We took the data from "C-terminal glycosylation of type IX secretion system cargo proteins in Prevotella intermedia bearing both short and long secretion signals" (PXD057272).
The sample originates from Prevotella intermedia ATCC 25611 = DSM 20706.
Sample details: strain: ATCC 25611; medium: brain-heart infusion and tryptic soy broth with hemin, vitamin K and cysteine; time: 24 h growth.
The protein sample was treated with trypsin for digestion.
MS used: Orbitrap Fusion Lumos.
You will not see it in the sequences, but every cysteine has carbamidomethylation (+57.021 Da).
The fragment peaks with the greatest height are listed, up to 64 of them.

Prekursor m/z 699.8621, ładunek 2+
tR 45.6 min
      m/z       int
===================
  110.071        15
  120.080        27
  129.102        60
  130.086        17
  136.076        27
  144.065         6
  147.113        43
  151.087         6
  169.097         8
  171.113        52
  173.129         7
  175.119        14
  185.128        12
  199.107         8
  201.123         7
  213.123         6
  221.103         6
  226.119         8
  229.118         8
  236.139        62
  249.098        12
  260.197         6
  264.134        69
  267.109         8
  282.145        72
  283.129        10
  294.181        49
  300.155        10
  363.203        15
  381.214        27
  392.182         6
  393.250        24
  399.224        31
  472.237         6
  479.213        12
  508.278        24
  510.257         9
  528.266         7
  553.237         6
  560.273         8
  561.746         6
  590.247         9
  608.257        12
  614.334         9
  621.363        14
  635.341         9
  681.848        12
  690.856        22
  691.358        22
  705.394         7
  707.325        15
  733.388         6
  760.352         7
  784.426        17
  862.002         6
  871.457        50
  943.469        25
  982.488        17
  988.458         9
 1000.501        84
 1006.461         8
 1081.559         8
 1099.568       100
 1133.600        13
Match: (ac)-EKVESYLDVFK (0.90)
PTMs: acetylation on the N-terminus
Chemical formula: C65H99N13O21
Source protein: Methionine--tRNA ligase (metG, A0A2M8TIC0)
Residues: 438-448
Taxon: Prevotella intermedia
Observed mass: 1397.710 Da
Peaks accounted for:
immonium F: 120.080
y1-H2O: 129.102
y1-NH3: 130.086
immonium Y: 136.076
a1: 144.065
y1: 147.113
int. VE-CO: 201.123
int. VE: 229.118
b2-H2O: 282.145
b2-NH3: 283.129
y2: 294.181
b2: 300.155
b3-H2O: 381.214
int. YLD: 392.182
y3: 393.250
b3: 399.224
int. VESY: 479.213
y4: 508.278
b4-H2O: 510.257
b4: 528.266
y10^2: 614.334
y5: 621.363
precursor-H2O^2: 690.856
precursor-H2O^2 isotope: 691.358
b6-H2O: 760.352
y6: 784.426
y7: 871.457
y8-H2O: 982.488
b8-H2O: 988.458
y8: 1000.501
y9-H2O: 1081.559
y9: 1099.568